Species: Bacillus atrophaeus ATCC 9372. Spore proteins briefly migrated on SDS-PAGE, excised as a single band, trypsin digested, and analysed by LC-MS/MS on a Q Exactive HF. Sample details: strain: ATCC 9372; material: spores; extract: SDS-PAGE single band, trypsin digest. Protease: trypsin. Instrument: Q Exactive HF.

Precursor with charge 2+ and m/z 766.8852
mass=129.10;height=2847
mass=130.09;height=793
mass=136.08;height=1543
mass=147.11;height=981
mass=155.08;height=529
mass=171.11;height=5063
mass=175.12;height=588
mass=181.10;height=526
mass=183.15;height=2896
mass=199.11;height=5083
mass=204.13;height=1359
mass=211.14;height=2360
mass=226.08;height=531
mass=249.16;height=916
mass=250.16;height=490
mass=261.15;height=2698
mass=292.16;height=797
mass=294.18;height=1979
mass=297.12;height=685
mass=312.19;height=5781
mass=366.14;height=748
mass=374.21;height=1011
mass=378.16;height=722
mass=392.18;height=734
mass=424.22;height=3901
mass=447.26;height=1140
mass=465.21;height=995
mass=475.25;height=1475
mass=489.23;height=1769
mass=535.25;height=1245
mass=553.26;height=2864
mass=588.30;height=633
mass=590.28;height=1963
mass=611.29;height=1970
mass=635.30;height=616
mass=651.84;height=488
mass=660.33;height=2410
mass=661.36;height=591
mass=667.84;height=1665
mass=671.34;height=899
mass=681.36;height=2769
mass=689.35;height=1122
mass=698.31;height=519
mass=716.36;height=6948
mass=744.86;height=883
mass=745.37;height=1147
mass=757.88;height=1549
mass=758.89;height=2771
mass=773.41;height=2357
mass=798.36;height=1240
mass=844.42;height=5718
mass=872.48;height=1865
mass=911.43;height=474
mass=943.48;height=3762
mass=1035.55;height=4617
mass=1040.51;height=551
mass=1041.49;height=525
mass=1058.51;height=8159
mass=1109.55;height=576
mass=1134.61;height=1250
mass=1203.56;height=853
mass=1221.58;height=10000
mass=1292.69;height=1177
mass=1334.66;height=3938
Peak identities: 147.11 -> y1; 204.13 -> y2; 261.15 -> y3; 424.22 -> y4; 553.26 -> y5; 681.36 -> y6; 844.42 -> y7; 943.48 -> y8; 1058.51 -> y9; 1221.58 -> y10; 611.29 -> y10(2+); 1334.66 -> y11; 667.84 -> y11(2+); 716.36 -> y12(2+); 199.11 -> b2; 312.19 -> b3; 475.25 -> b4; 590.28 -> b5; 689.35 -> b6; 1109.55 -> b9; 129.10 -> y1-H2O; 130.09 -> y1-NH3; 535.25 -> y5-H2O; 1040.51 -> y9-H2O; 1041.49 -> y9-NH3; 1203.56 -> y10-H2O; 181.10 -> b2-H2O; 294.18 -> b3-H2O; 671.34 -> b6-H2O; 171.11 -> a2; 447.26 -> a4; 757.88 -> p-H2O(2+); 183.15 -> int. PL-CO; 211.14 -> int. PL; 292.16 -> int. YK; 374.21 -> int. PLY; 378.16 -> int. YDV; 392.18 -> int. LYD; 489.23 -> int. PLYD; 588.30 -> int. PLYDV; 136.08 -> Y immonium
Possible identities:
1) TPLYDVYKEYGGK (prob. 0.99)
Error: -0.0 ppm
Bonds covered: 12 of 12
Order not shown by the fragments: none